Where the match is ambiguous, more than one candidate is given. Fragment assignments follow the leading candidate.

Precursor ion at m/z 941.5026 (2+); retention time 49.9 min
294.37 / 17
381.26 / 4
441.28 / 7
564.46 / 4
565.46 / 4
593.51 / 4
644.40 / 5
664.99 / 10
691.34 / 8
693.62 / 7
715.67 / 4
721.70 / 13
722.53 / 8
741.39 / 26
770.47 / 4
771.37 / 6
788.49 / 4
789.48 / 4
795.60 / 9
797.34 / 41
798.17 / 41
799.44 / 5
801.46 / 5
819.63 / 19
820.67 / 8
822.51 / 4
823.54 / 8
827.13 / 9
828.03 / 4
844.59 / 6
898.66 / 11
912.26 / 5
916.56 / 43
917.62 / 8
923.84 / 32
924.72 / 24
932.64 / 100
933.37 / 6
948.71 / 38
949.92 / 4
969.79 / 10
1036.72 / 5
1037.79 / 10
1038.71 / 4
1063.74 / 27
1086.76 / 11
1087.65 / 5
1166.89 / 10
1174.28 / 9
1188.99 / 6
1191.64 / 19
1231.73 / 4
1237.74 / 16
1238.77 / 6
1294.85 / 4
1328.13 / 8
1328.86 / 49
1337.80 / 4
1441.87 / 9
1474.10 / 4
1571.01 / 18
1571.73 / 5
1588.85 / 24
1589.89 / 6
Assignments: y2 +IR[+6.0201] (294.37) | y8 (948.71) | y9 +D (1063.74) | y10 +Q (1191.64) | y11 +H (1328.86) | y11(2+) (664.99) | y12 +I (1441.87) | y12(2+) (721.70) | b4 (441.28) | b7 +IHQ (819.63) | b11 (1231.73) | b13 +LE (1474.10) | b14 +D (1588.85) | b7-18 (801.46) | b8-18 (916.56) | b14-18 (1571.01) | precursor-18(2+) (932.64) | b7 isotope (820.67) | b14 isotope (1589.89)
Best hit: EIVVIHQDPEALEDIR[+6.0201]
Est. probability: 99%
Not ruled out: n/a
Formula: C76[13C]6H134N22O28
Error: -1.7 ppm
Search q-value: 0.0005
Species: Mus musculus
Measured neutral mass: 1880.991 Da
Residues whose order the peaks leave open: E1-V4, P9-A11, L12-E13, I15-R16

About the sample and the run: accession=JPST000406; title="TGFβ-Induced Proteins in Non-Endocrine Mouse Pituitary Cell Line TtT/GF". The sample derives from Mus musculus. Sample details: strain: TtT/GF; material: cultured cells; silac mix: vehicle (light) and TGFβ (heavy); fraction: fraction 2. Cleaved with trypsin. For these measurements the instrument was LTQ Orbitrap. Low-resolution MS/MS; allow 0.5 m/z on fragment masses.